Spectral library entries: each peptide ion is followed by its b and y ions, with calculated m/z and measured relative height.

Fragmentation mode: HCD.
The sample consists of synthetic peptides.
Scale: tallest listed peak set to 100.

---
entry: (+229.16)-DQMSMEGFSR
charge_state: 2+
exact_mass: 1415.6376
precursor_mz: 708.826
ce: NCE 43
mz_values: [175.119, 262.151, 345.197, 409.219, 466.241, 473.256, 595.283, 604.296, 691.328, 726.324, 813.356, 822.369, 944.396, 951.411, 1008.433, 1072.455]
intensity_values: [80, 15, 100, 5, 86, 74, 8, 46, 78, 14, 25, 38, 15, 29, 37, 47]
ann: ["y1", "y2", "b1", "y3", "y4", "b2", "y5", "b3", "b4", "y6", "y7", "b5", "y8", "b6", "b7", "y9"]

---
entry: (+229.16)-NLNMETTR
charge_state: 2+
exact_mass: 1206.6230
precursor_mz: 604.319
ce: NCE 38
mz_values: [175.119, 276.167, 344.213, 377.214, 457.297, 506.257, 571.340, 637.297, 702.381, 751.340, 831.423, 864.424, 932.471]
intensity_values: [100, 9, 40, 35, 20, 5, 68, 11, 41, 18, 73, 19, 22]
ann: ["y1", "y2", "b1", "y3", "b2", "y4", "b3", "y5", "b4", "y6", "b5", "y7", "b6"]

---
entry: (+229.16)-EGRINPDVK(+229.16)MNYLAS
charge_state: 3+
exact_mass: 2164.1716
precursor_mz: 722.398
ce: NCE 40
mz_values: [106.050, 177.087, 286.671, 359.213, 400.235, 416.234, 448.761, 506.275, 555.809, 572.335, 685.419, 734.438, 799.462, 799.958, 856.980, 896.515, 903.990, 938.511, 1011.542, 1055.576, 1110.610, 1154.644]
intensity_values: [6, 13, 20, 11, 15, 6, 7, 100, 6, 25, 6, 8, 13, 6, 28, 4, 11, 10, 25, 4, 7, 6]
ann: ["y1", "y2", "b3(2+)", "b1", "b5(2+)", "b2", "b6(2+)", "b7(2+)", "b8(2+)", "b3", "b4", "b9(2+)", "b5", "b10(2+)", "b11(2+)", "b6", "y14(2+)", "b12(2+)", "b7", "y7", "b8", "y8"]

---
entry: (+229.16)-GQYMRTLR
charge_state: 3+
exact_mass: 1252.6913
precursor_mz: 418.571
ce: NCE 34
mz_values: [175.119, 195.129, 273.180, 287.192, 288.203, 338.700, 389.251, 415.250, 420.231, 433.231, 483.755, 484.261, 540.297, 578.314, 709.354]
intensity_values: [80, 1, 4, 12, 14, 4, 43, 100, 10, 26, 22, 17, 32, 54, 7]
ann: ["y1", "y3(2+)", "y4(2+)", "b1", "y2", "y5(2+)", "y3", "b2", "y6(2+)", "b5(2+)", "b6(2+)", "y7(2+)", "b7(2+)", "b3", "b4"]

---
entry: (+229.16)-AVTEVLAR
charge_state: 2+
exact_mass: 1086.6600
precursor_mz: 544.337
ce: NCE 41
mz_values: [175.119, 246.156, 301.207, 359.240, 400.276, 458.309, 501.323, 587.351, 630.366, 688.399, 729.434, 787.467, 842.518]
intensity_values: [73, 9, 30, 6, 20, 25, 17, 6, 100, 13, 55, 14, 14]
ann: ["y1", "y2", "b1", "y3", "b2", "y4", "b3", "y5", "b4", "y6", "b5", "y7", "b6"]

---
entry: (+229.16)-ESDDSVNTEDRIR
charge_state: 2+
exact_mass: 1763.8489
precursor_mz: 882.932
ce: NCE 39
mz_values: [175.119, 288.203, 359.213, 444.304, 446.245, 545.286, 559.331, 561.272, 602.799, 676.299, 703.829, 739.334, 763.331, 795.876, 976.442, 1089.565, 1204.592, 1206.532, 1321.559]
intensity_values: [39, 27, 36, 67, 10, 21, 9, 96, 14, 100, 12, 26, 23, 23, 10, 16, 10, 6, 20]
ann: ["y1", "y2", "b1", "y3", "b2", "y9(2+)", "y4", "b3", "y10(2+)", "b4", "y12(2+)", "b11(2+)", "b5", "b12(2+)", "b7", "y9", "y10", "b9", "b10"]